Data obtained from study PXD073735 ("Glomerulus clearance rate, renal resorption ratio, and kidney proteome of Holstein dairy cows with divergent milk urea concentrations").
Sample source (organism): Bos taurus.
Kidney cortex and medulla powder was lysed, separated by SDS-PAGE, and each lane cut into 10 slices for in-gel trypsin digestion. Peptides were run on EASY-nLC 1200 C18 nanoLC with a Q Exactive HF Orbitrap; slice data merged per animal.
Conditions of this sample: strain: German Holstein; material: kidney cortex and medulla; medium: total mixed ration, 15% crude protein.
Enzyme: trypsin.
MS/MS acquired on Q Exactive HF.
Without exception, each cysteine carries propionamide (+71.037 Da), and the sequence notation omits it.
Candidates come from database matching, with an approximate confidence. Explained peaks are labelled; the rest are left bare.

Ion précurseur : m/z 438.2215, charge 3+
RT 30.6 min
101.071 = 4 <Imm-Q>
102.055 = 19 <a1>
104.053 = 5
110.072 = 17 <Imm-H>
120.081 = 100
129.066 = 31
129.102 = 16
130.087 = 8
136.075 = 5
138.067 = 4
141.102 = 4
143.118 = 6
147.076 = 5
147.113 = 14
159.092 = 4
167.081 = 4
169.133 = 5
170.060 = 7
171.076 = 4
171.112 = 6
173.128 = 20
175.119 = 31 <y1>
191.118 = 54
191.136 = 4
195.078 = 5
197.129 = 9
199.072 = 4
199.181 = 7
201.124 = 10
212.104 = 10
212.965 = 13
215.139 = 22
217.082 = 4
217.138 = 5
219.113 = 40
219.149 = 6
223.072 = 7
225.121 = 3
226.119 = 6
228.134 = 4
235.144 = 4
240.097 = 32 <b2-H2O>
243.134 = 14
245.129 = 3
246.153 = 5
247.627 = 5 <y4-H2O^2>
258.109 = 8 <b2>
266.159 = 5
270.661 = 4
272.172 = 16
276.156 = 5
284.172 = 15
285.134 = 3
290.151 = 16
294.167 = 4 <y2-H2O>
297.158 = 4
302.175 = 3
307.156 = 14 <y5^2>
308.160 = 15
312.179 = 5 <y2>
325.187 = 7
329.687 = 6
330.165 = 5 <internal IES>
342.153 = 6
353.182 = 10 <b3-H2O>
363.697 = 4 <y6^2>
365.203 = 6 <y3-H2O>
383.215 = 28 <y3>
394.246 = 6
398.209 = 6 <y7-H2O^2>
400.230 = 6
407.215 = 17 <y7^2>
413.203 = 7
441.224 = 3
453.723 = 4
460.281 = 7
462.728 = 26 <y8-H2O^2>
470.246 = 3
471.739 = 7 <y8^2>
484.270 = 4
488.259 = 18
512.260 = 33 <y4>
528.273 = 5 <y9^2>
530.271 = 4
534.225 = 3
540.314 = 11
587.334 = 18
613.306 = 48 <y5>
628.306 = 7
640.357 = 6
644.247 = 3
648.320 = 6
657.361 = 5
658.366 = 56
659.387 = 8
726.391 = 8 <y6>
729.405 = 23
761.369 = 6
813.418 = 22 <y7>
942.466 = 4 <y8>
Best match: EQIESLTEAHR
How sure: 99%
PTMs: none; Molecular formula: C54H89N17O21; Theoretical neutral mass: 1311.6419 Da; Intensity explained: 31%; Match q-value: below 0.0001
Likely co-fragmented peptide: FAAVGFHK (2+, m/z 438.74): 147.113 is y1, 219.113 is b2, 284.172 is y2, 290.151 is b3, 488.259 is y4, 587.334 is y5, 658.366 is y6, 729.405 is y7